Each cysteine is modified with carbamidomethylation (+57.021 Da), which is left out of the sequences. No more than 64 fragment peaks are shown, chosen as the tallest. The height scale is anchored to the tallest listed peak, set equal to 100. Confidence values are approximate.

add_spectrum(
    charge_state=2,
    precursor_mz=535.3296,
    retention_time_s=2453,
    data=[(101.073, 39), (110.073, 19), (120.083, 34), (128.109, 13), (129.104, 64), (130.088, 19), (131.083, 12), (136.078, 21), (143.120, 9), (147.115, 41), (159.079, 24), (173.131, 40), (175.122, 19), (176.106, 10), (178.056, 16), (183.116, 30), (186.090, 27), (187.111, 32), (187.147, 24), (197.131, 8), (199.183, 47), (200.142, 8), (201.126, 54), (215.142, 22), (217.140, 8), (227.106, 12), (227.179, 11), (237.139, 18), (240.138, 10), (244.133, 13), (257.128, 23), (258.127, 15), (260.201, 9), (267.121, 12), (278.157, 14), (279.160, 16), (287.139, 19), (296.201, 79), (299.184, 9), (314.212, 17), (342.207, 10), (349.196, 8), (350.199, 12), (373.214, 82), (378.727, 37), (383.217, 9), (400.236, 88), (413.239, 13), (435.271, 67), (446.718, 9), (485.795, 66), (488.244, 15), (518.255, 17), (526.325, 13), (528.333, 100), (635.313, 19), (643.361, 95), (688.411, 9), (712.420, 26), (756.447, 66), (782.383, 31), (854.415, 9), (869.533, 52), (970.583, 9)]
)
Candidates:
  VTLLDKPAGR (prob. 99%)
Monoisotopic mass: 1068.6291 Da
Share of listed intensity explained: 54%
Source protein: Hypoxanthine phosphoribosyltransferase (hpt, A0A1D2L0M0)
Protein's organism: Brochothrix thermosphacta
Neutral mass: 1068.645 Da
Termini: one end was not made by the enzyme
Order not shown by the fragments: P7-G9
Peak assignments: {"a2": 173.131, "y1": 175.122, "b2-H2O": 183.116, "int. TL-CO": 187.147, "int. TL-H2O": 197.131, "int. LL-CO": 199.183, "b2": 201.126, "int. TL": 215.142, "int. LL": 227.179, "int. DK": 244.133, "b3-H2O": 296.201, "b3": 314.212, "int. LLD": 342.207, "y7 2+": 378.727, "y4": 400.236, "y8 2+": 435.271, "y9 2+": 485.795, "precursor-H2O 2+": 526.325, "y5": 528.333, "y6": 643.361, "y7": 756.447, "y8": 869.533, "y9": 970.583}

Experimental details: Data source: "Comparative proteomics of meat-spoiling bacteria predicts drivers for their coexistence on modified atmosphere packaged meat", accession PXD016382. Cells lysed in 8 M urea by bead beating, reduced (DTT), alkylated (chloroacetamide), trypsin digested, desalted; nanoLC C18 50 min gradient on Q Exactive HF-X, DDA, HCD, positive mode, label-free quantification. Recorded for this sample: material: bacterial cells; medium: meat simulation medium; time: exponential growth phase. The digesting enzyme was trypsin. Precursors were fragmented using HCD; instrument: Q Exactive HF-X.